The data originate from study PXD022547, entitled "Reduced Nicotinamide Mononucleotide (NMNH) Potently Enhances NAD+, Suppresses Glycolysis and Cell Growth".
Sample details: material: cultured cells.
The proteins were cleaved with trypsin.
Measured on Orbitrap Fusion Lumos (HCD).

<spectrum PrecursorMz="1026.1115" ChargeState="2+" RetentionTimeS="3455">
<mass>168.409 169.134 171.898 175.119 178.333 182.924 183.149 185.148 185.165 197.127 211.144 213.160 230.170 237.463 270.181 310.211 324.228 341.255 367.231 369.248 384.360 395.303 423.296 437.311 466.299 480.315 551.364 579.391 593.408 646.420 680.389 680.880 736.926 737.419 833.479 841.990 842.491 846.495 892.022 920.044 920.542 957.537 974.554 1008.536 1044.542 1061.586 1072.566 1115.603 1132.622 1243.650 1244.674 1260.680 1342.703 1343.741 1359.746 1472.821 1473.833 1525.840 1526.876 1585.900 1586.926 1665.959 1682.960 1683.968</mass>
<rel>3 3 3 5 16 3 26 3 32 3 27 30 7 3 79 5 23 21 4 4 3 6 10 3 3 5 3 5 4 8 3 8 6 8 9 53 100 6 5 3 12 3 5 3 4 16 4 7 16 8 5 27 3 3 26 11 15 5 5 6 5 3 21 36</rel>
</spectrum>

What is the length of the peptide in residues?
17 residues in total.

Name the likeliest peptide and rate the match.
VLGVPIIVQASQAEK[TMT6plex]NR
Confidence: 0.99

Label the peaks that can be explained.
842.491: y13 2+ 13C, 270.181: b3, 841.990: y13 2+, 1683.968: y13 13C, 185.165: a2, 213.160: b2, 211.144: internal-PI, 1260.680: y9, 183.149: internal-PI-CO, 1359.746: y10, 324.228: internal-PII, 1682.960: y13, 341.255: a4, 1061.586: y7, 1132.622: y8, 1473.833: y11 13C, 1472.821: y11, 423.296: internal-VPII, 833.479: y13-NH3 2+, 1243.650: y9-NH3, 646.420: y3, 1115.603: y8-NH3, 230.170: cleaved tag, 1585.900: y12, 846.495: y5, 736.926: y11 2+, 974.554: y6, 310.211: internal-VPI, 175.119: y1, 579.391: b6, 369.248: b4, 367.231: internal-LGVP, 1342.703: y10-NH3, 466.299: b5, 1665.959: y13-NH3, 957.537: y6-NH3, 197.127: internal-VP, 920.044: y15 2+, 680.389: y10 2+, 169.134: internal-VP-CO

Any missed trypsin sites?
After K15; 1 in total.

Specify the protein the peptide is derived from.
RNA-binding protein 39 (RBM39, Q14498), residues 218 to 234.